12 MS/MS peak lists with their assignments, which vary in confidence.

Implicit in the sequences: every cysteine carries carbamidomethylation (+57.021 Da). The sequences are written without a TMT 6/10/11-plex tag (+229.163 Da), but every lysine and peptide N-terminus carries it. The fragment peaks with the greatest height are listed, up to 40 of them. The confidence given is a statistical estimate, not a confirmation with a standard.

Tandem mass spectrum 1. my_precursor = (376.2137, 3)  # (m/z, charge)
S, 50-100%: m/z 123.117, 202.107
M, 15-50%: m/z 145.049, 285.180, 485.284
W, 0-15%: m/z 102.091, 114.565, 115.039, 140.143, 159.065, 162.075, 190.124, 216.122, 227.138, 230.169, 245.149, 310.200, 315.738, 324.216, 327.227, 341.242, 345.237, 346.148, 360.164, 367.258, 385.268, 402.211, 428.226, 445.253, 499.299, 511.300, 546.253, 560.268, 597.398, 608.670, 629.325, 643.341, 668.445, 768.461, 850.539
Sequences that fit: unassigned

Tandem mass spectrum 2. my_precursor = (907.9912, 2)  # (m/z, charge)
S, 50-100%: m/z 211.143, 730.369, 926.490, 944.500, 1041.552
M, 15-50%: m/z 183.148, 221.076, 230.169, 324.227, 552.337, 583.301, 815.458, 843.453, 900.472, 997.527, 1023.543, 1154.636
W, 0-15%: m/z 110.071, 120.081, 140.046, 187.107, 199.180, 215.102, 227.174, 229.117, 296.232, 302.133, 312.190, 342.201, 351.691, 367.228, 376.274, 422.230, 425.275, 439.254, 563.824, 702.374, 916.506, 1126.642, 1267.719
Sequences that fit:
1. HSEFITPLIIDVSD (prob. 95%)
Identified fragments: 110.071 imm H | 120.081 imm F | 183.148 internal-PL-CO | 187.107 internal-VS | 199.180 internal-LI-CO | 211.143 internal-PL | 215.102 internal-DV | 221.076 y(2) | 227.174 internal-LI | 229.117 internal-ID | 230.169 tag ion | 302.133 y(3)-H2O | 312.190 internal-ITP | 324.227 internal-PLI | 342.201 internal-IID | 367.228 b(1) | 425.275 internal-ITPL | 552.337 internal-PLIID | 583.301 b(3) | 702.374 a(4) | 730.369 b(4) | 815.458 a(5) | 843.453 b(5) | 916.506 a(6) | 926.490 b(6)-H2O | 944.500 b(6) | 1023.543 b(7)-H2O | 1041.552 b(7) | 1126.642 a(8) | 1154.636 b(8) | 1267.719 b(9)

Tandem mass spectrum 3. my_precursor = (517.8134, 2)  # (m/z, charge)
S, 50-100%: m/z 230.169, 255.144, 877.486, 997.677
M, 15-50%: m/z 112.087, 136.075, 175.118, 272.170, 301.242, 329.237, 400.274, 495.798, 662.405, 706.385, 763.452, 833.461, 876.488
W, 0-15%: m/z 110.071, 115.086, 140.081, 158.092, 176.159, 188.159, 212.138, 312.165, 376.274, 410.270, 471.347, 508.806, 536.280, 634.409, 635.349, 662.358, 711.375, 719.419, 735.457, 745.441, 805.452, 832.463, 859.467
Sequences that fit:
1. VAVYTPR (prob. 90%)
Identified fragments: 112.087 imm R-NH3 | 136.075 imm Y | 158.092 y(1)-NH3 | 175.118 y(1) | 230.169 tag ion | 255.144 y(2)-NH3 | 272.170 y(2) | 301.242 a(1) | 329.237 b(1) | 400.274 b(2) | 471.347 a(3) | 508.806 prec-H2O(2+) | 536.280 y(4) | 634.409 a(4) | 635.349 y(5) | 662.405 b(4) | 706.385 y(6) | 735.457 a(5) | 745.441 b(5)-H2O | 763.452 b(5)

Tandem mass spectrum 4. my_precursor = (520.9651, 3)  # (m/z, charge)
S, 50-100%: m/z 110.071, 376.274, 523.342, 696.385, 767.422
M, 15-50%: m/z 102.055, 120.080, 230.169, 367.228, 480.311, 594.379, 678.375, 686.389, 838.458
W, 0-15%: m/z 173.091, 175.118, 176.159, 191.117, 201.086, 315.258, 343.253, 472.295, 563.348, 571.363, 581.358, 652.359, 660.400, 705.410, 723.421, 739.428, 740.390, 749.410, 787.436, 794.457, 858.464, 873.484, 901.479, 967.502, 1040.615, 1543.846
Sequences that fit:
1. IEVDTNHFK (prob. 99%)
Identified fragments: 102.055 imm E | 110.071 imm H | 120.080 imm F | 230.169 tag ion | 315.258 a(1) | 343.253 b(1) | 376.274 y(1) | 472.295 b(2) | 523.342 y(2) | 571.363 b(3) | 660.400 y(3) | 686.389 b(4) | 787.436 b(5) | 858.464 y(5)-NH3 | 873.484 a(6) | 901.479 b(6)

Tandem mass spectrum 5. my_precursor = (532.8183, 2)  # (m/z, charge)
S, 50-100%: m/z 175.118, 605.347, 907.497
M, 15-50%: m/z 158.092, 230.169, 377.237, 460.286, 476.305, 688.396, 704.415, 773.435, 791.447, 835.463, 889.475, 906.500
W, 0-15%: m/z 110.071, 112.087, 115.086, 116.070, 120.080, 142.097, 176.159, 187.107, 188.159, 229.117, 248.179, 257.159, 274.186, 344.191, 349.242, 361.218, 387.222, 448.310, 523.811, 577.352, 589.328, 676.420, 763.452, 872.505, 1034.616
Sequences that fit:
1. FVEVSVR (prob. 95%)
Identified fragments: 112.087 imm R-NH3 | 120.080 imm F | 158.092 y(1)-NH3 | 175.118 y(1) | 187.107 internal-VS | 229.117 internal-VE | 230.169 tag ion | 257.159 y(2)-NH3 | 274.186 y(2) | 344.191 y(3)-NH3 | 349.242 a(1) | 361.218 y(3) | 377.237 b(1) | 448.310 a(2) | 460.286 y(4) | 476.305 b(2) | 523.811 prec-H2O(2+) | 577.352 a(3) | 589.328 y(5) | 605.347 b(3) | 676.420 a(4) | 688.396 y(6) | 704.415 b(4) | 763.452 a(5) | 773.435 b(5)-H2O | 791.447 b(5) | 872.505 b(6)-H2O

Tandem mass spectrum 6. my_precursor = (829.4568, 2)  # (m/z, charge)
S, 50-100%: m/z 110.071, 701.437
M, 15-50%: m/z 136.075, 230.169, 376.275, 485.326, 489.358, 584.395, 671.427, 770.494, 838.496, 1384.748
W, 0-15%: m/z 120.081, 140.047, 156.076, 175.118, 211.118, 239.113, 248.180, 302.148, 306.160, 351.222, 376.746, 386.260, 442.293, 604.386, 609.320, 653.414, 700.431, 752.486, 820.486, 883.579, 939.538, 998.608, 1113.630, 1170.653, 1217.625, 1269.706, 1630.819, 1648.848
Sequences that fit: no peptide assigned

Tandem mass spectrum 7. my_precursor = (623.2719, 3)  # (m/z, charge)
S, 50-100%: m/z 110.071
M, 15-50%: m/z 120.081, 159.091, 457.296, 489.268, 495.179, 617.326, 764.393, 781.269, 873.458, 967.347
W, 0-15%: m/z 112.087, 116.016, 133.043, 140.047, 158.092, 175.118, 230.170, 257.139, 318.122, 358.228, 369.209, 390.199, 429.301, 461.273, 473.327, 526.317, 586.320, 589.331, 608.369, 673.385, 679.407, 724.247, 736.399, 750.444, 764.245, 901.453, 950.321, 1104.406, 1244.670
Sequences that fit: no confident match

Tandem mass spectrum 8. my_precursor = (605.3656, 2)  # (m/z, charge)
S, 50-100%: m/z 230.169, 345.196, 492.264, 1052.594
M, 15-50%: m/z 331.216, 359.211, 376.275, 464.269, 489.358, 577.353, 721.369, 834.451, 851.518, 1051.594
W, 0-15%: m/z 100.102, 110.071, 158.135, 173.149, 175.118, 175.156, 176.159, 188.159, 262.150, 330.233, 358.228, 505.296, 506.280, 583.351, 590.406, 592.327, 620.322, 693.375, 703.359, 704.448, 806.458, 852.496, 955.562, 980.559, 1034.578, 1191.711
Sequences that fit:
1. AGFSELK (prob. 70%)
Identified fragments: 230.169 tag ion | 330.233 a(2) | 358.228 b(2) | 376.275 y(1) | 489.358 y(2) | 505.296 b(3) | 592.327 b(4) | 693.375 a(5) | 703.359 b(5)-H2O | 721.369 b(5) | 806.458 a(6) | 834.451 b(6) | 852.496 y(5)

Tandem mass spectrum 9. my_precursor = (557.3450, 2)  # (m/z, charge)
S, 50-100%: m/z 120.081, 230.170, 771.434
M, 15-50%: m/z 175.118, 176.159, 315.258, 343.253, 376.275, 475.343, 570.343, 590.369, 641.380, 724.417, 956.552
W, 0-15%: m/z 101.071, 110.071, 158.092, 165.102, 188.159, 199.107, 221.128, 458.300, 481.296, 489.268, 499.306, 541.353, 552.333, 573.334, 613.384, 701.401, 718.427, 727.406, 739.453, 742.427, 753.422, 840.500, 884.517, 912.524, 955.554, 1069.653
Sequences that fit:
1. LPTPTTVR (prob. 75%)
Identified fragments: 158.092 y(1)-NH3 | 175.118 y(1) | 230.170 tag ion | 315.258 a(1) | 343.253 b(1) | 541.353 b(3) | 573.334 y(5) | 739.453 b(5) | 753.422 y(7)-H2O | 771.434 y(7) | 840.500 b(6)

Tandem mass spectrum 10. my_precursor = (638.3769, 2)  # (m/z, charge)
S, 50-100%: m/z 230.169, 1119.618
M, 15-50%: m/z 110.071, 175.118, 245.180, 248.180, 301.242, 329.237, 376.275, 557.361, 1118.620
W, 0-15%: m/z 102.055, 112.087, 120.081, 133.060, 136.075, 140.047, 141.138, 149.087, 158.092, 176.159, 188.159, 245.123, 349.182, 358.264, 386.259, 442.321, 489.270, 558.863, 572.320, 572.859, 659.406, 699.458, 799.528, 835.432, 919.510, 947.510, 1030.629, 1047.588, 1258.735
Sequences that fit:
1. VIVSAVESSR (prob. 80%)
Identified fragments: 102.055 imm E | 112.087 imm R-NH3 | 158.092 y(1)-NH3 | 175.118 y(1) | 230.169 tag ion | 245.123 y(2)-NH3 | 301.242 a(1) | 329.237 b(1) | 349.182 y(3) | 442.321 b(2) | 699.458 b(5) | 947.510 y(9)

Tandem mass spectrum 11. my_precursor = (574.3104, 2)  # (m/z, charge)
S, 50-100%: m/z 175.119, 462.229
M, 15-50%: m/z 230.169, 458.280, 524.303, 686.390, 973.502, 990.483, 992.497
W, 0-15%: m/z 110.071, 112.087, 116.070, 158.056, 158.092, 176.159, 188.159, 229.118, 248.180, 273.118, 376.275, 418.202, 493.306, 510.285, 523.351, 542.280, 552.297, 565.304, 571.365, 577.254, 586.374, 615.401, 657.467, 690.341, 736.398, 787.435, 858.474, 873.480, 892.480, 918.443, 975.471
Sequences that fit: unassigned

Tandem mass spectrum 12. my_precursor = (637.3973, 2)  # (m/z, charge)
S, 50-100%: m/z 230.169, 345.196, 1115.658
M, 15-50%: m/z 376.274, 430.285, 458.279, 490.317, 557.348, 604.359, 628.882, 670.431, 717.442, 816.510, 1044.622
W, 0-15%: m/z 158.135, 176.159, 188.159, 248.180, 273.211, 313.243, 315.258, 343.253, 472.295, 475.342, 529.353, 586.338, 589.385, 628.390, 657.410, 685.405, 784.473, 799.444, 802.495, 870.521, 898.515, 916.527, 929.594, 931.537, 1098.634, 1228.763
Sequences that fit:
1. DIVLNNK (prob. 95%)
Identified fragments: 230.169 tag ion | 345.196 b(1) | 376.274 y(1) | 430.285 a(2) | 458.279 b(2) | 490.317 y(2) | 529.353 a(3) | 557.348 b(3) | 604.359 y(3) | 628.390 prec-H2O(2+) | 628.882 prec-NH3(2+) | 670.431 b(4) | 717.442 y(4) | 784.473 b(5) | 816.510 y(5) | 870.521 a(6) | 898.515 b(6) | 929.594 y(6)

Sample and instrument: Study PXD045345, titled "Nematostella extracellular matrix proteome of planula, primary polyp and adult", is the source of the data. In terms of species, the sample is from Nematostella vectensis. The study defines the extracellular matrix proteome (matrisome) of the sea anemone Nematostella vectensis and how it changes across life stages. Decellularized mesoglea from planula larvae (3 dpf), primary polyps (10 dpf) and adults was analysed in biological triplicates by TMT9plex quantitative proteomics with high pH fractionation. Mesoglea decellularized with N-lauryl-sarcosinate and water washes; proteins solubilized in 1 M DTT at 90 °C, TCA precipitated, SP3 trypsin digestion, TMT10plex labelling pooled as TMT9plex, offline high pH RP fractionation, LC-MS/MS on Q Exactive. The protein sample was treated with trypsin for digestion. The spectra were recorded on Q Exactive.